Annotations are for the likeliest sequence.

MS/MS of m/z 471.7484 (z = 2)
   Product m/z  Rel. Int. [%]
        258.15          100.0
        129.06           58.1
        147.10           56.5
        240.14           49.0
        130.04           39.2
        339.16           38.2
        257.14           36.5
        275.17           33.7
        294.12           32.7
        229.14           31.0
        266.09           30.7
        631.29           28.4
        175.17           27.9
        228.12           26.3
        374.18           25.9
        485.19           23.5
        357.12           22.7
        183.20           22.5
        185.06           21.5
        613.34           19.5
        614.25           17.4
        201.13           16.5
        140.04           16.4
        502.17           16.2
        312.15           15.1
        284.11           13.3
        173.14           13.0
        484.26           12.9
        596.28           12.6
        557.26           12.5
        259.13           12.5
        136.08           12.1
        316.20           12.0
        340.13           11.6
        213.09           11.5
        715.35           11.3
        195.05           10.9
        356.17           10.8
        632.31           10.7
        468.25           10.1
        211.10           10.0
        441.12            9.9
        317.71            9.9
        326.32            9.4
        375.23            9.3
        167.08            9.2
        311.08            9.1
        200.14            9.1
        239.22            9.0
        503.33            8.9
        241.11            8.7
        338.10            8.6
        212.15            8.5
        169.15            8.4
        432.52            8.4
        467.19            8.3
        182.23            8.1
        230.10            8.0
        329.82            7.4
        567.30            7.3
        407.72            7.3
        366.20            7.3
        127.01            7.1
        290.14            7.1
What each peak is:
y1 +K: 147.10
y2 +Q: 275.17
y3 +V: 374.18
y4 +Q: 502.17
y5 +E: 631.29
y5^2: 316.20
y6^2 +V: 366.20
b2 +(-17.03)-QT: 213.09
b3 +V: 312.15
b4 +E: 441.12
y1-H2O: 129.06
y2-H2O: 257.14
y2-NH3: 258.15
y3-H2O: 356.17
y5-H2O: 613.34
b2-H2O: 195.05
b3-H2O: 294.12
a2: 185.06
a3: 284.11
y3 13C: 375.23
y5 13C: 632.31
Best match: (-17.03)-QTVEQVQK (almost certain)
Mods: ammonia loss on the N-terminus
Formula: C40H67N11O15
Calculated mass: 941.4818 Da
Precursor error: +0.5 ppm
Matched intensity: 45%
Bond coverage: 6 of 7
Source protein: PHD finger protein 24 (Phf24, Q80TL4)
Species: Mus musculus
Stretches of unproven order: Q1-T2

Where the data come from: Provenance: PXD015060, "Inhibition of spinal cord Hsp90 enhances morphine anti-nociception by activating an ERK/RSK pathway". The sample comes from Mus musculus. These spectra were measured on Orbitrap Fusion Lumos. Fragments were measured at unit resolution, so match them within 0.5 m/z.